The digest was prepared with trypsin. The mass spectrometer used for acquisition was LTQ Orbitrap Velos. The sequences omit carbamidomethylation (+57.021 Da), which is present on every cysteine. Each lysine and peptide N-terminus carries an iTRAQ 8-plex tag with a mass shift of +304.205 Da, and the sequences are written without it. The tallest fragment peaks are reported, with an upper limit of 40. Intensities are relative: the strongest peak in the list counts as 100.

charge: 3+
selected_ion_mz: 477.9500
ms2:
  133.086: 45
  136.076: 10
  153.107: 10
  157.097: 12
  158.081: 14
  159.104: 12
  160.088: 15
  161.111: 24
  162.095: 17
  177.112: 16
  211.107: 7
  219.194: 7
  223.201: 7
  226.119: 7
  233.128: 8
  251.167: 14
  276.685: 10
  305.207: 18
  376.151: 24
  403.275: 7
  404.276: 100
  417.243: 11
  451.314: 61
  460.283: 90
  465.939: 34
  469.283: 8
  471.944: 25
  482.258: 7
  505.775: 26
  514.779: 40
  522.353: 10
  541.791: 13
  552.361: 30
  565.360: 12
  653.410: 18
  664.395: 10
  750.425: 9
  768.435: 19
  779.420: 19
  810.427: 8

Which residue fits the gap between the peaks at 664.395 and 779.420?
That is a gap of 115.025, so it matches aspartate (D) (residue mass 115.027).

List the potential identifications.
VPYDTTK (prob. 0.99)

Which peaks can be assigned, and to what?
b1 = 404.276, y1 = 451.314, y6 2+ = 514.779, y2 = 552.361, y6-H2O 2+ = 505.775, precursor-H2O 3+ = 471.944, PYD internal = 376.151, y4 = 768.435, b4 = 779.420, y3 = 653.410, y2 2+ = 276.685, immonium Y = 136.076, b3 = 664.395, y4-H2O = 750.425

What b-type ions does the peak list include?
b1, b3 and b4.

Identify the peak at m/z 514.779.
The signal at m/z 514.779 corresponds to y6 2+, namely the last 6 residues (PYDTTK), charge 2+.

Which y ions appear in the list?
y1, y2, y3, y4 and y6.

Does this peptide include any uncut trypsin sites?
The peptide contains none.